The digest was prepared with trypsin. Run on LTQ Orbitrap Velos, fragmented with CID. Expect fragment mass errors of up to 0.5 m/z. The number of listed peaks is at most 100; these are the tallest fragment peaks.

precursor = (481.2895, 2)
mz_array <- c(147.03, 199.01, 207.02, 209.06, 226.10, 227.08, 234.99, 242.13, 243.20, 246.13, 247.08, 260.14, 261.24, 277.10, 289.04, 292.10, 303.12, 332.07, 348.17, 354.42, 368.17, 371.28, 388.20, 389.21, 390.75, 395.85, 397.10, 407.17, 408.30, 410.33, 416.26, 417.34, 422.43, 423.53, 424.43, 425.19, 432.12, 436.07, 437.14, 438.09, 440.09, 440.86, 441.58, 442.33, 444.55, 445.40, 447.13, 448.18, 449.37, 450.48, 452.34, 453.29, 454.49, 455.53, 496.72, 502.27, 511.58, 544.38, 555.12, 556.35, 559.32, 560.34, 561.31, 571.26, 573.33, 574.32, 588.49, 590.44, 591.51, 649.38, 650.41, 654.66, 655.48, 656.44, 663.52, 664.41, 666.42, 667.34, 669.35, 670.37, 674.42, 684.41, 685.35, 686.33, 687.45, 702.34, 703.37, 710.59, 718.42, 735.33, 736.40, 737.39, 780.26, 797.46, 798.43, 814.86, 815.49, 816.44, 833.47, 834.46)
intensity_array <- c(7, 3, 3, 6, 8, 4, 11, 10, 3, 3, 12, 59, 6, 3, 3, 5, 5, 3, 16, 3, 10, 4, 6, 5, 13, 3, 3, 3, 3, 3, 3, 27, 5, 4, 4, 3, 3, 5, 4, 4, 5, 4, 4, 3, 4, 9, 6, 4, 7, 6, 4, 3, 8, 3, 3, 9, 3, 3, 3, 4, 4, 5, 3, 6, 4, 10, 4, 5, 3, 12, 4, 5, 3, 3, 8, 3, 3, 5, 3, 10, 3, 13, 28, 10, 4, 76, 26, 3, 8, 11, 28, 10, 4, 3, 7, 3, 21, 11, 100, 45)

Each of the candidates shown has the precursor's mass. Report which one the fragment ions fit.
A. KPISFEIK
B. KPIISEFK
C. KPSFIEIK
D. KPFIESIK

Selected: C, KPSFIEIK. The b and y ions that match come to 11 for A, 10 for B, 13 for C and 10 for D.

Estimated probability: 99%
Explained peaks: [(833.47, "y7"), (702.34, "b6"), (260.14, "y2"), (834.46, "y7 M+1"), (736.40, "y6"), (685.35, "b6-NH3"), (417.34, "y7^2"), (703.37, "b6 M+1"), (815.49, "b7"), (684.41, "b6-H2O"), (649.38, "y5"), (737.39, "y6 M+1"), (686.33, "b6-NH3 M+1"), (242.13, "y2-H2O"), (502.27, "y4"), (226.10, "b2"), (718.42, "y6-H2O"), (147.03, "y1"), (798.43, "b7-NH3"), (209.06, "b2-NH3"), (573.33, "b5"), (650.41, "y5 M+1"), (797.46, "b7-H2O")]